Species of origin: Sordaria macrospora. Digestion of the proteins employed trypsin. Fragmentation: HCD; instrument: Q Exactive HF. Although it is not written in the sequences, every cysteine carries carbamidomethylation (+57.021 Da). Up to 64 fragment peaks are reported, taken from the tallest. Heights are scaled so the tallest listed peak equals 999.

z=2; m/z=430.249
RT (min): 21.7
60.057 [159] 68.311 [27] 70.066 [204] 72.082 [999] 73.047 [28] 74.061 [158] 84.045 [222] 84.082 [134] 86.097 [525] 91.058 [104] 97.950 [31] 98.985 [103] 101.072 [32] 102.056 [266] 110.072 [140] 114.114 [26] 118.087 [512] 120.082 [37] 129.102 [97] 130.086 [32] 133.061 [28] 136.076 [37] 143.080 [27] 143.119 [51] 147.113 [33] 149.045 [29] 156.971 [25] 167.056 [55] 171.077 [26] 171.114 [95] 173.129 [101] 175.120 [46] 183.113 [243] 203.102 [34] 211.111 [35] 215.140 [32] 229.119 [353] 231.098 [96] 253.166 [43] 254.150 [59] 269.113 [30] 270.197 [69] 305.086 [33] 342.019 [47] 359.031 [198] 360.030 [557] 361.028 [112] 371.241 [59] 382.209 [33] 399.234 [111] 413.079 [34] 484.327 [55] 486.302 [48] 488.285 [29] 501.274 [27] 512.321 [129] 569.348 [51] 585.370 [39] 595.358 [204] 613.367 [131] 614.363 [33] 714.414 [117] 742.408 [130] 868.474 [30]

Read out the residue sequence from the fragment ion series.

The uncharged mass of the precursor at m/z 430.249 (2+) is 858.483 Da.

Here is the b series, read from the N-terminus and starting from a proton (1.007):
b2 270.197: +269.190 = possibly L/I + R (order not shown)
b3 399.234: +129.037 = E
b4 512.321: +113.087 = L/I
b5 613.367: +101.046 = T
b6 742.408: +129.041 = E
Gap from the last b ion to MH+ - H2O: 99.07 = V

Partial sequence: [gap 269.190]ELTEV. I and L are not distinguished.

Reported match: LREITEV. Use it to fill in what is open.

LR accounts for the 269.190 gap (calc. 269.185).
Its calculated mass is 858.481 Da, and the precursor gives 858.483.

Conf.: very likely, 95%
Peak assignments: y_1+ +V 118.087; b_2+ +LR 270.197; b_3+ +E 399.234; b_4+ +I 512.321; b_5+ +T 613.367; b_6+ +E 742.408; y_2-H2O+ 229.119; b_2-NH3+ 253.166; b_3-NH3+ 382.209; b_5-H2O+ 595.358; a_3+ 371.241; a_4+ 484.327; a_5+ 585.370; a_6+ 714.414; TE-CO internal 203.102; IT internal 215.140; TE internal 231.098; V immonium 72.082; T immonium 74.061; E-H2O immonium 84.045; L/I immonium 86.097; E immonium 102.056